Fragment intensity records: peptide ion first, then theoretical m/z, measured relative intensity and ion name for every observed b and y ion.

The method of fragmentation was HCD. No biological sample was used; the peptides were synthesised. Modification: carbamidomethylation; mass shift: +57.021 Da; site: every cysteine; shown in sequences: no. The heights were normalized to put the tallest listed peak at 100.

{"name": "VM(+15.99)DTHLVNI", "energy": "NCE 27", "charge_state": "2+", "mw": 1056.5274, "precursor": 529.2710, "productMz": [132.102, 246.145, 247.111, 300.626, 357.168, 406.702, 463.724, 600.245, 713.329, 812.397, 926.440, 958.466], "rel": [33, 78, 20, 22, 41, 20, 66, 38, 66, 100, 46, 25], "assignment": ["y(1)", "y(2)", "b(2)", "b(5)²⁺", "b(6)²⁺", "b(7)²⁺", "b(8)²⁺", "b(5)", "b(6)", "b(7)", "b(8)", "y(8)"]}

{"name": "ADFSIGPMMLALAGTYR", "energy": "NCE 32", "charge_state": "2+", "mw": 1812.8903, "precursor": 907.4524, "productMz": [175.119, 187.071, 334.140, 338.182, 421.172, 439.230, 496.251, 534.256, 567.289, 612.317, 680.373, 751.410, 864.494, 995.534, 1126.575, 1223.628, 1280.649, 1393.733, 1480.765], "rel": [4, 6, 7, 2, 8, 2, 9, 1, 10, 2, 7, 17, 16, 12, 3, 53, 100, 11, 5], "assignment": ["y(1)", "b(2)", "b(3)", "y(2)", "b(4)", "y(3)", "y(4)", "b(5)", "y(5)", "y(11)²⁺", "y(6)", "y(7)", "y(8)", "y(9)", "y(10)", "y(11)", "y(12)", "y(13)", "y(14)"]}

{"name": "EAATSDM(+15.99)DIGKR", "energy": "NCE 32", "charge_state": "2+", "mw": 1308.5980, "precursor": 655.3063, "productMz": [175.119, 201.087, 272.124, 360.235, 469.224, 473.319, 519.748, 555.266, 590.785, 735.382, 850.409, 937.441, 1038.488, 1109.526], "rel": [41, 68, 30, 66, 42, 62, 60, 58, 30, 40, 34, 100, 71, 38], "assignment": ["y(1)", "b(2)", "b(3)", "y(3)", "y(8)²⁺", "y(4)", "y(9)²⁺", "y(10)²⁺", "y(11)²⁺", "y(6)", "y(7)", "y(8)", "y(9)", "y(10)"]}

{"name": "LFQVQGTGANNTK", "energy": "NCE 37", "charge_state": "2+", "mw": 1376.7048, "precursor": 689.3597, "productMz": [147.113, 248.160, 261.160, 362.203, 389.218, 476.246, 488.287, 547.283, 604.305, 705.353, 762.374, 890.433, 989.501, 1117.560, 1264.628], "rel": [11, 19, 64, 30, 89, 40, 9, 19, 50, 25, 100, 25, 40, 6, 1], "assignment": ["y(1)", "y(2)", "b(2)", "y(3)", "b(3)", "y(4)", "b(4)", "y(5)", "y(6)", "y(7)", "y(8)", "y(9)", "y(10)", "y(11)", "y(12)"]}

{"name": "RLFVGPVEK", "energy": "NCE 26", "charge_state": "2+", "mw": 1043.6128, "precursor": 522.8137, "productMz": [147.113, 270.192, 276.155, 287.179, 335.705, 375.224, 385.240, 417.261, 449.761, 472.277, 516.329, 529.298, 573.351, 628.366, 670.404, 769.472, 775.435, 888.519, 898.515], "rel": [49, 1, 48, 3, 19, 2, 4, 6, 2, 9, 24, 18, 62, 4, 3, 100, 5, 6, 88], "assignment": ["y(1)", "b(2)", "y(2)", "b(5)²⁺", "b(6)²⁺", "y(3)", "b(7)²⁺", "b(3)", "b(8)²⁺", "y(4)", "b(4)", "y(5)", "b(5)", "y(6)", "b(6)", "b(7)", "y(7)", "y(8)", "b(8)"]}

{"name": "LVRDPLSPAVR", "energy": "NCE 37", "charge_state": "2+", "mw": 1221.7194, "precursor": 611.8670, "productMz": [175.119, 213.160, 274.187, 345.224, 369.261, 370.227, 391.232, 439.758, 442.277, 475.277, 484.288, 505.791, 529.309, 555.325, 581.341, 642.393, 694.425, 739.446, 781.457, 854.473, 949.547, 1048.615], "rel": [47, 10, 2, 2, 10, 2, 2, 5, 13, 1, 46, 7, 10, 3, 2, 5, 6, 100, 17, 14, 17, 6], "assignment": ["y(1)", "b(2)", "y(2)", "y(3)", "b(3)", "y(7)²⁺", "b(7)²⁺", "b(8)²⁺", "y(4)", "b(9)²⁺", "b(4)", "y(9)²⁺", "y(5)", "y(10)²⁺", "b(5)", "y(6)", "b(6)", "y(7)", "b(7)", "y(8)", "b(9)", "b(10)"]}

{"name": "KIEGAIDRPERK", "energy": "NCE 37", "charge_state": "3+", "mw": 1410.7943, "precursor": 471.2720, "productMz": [147.113, 242.186, 303.214, 343.209, 400.722, 492.783, 521.294, 529.309, 555.301, 585.815, 633.352, 642.357, 685.410, 727.398], "rel": [3, 4, 11, 53, 2, 3, 51, 25, 1, 100, 6, 84, 4, 2], "assignment": ["y(1)", "b(2)", "y(2)", "y(5)²⁺", "y(6)²⁺", "y(8)²⁺", "y(9)²⁺", "y(4)", "b(10)²⁺", "y(10)²⁺", "b(11)²⁺", "y(11)²⁺", "y(5)", "b(7)"]}

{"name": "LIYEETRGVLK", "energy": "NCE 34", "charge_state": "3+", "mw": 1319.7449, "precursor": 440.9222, "productMz": [147.113, 227.175, 260.197, 337.221, 401.743, 416.287, 466.264, 547.796, 572.388, 604.338, 673.436, 802.478, 931.521, 1061.563, 1094.584], "rel": [100, 23, 41, 6, 7, 5, 27, 94, 5, 11, 34, 74, 80, 7, 14], "assignment": ["y(1)", "b(2)", "y(2)", "y(6)²⁺", "y(7)²⁺", "y(4)", "y(8)²⁺", "y(9)²⁺", "y(5)", "y(10)²⁺", "y(6)", "y(7)", "y(8)", "b(9)", "y(9)"]}

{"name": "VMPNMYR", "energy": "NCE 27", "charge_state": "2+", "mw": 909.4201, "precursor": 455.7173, "productMz": [175.119, 231.116, 328.169, 338.182, 340.663, 406.183, 469.223, 583.266, 680.318], "rel": [10, 10, 3, 2, 74, 4, 8, 15, 100], "assignment": ["y(1)", "b(2)", "b(3)", "y(2)", "y(5)²⁺", "y(6)²⁺", "y(3)", "y(4)", "y(5)"]}

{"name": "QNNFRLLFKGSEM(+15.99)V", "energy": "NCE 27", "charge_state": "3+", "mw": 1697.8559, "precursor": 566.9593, "productMz": [118.086, 243.109, 265.122, 387.206, 443.748, 517.283, 598.329, 666.313, 671.863, 717.878, 728.884, 773.405, 785.906, 791.396, 813.381, 886.489, 926.465, 1033.558], "rel": [91, 18, 45, 18, 18, 9, 27, 9, 45, 45, 100, 27, 100, 82, 64, 18, 9, 27], "assignment": ["y(1)", "b(2)", "y(2)", "b(6)²⁺", "b(7)²⁺", "b(8)²⁺", "y(10)²⁺", "y(6)", "y(11)²⁺", "b(12)²⁺", "y(12)²⁺", "b(6)", "y(13)²⁺", "b(13)²⁺", "y(7)", "b(7)", "y(8)", "b(8)"]}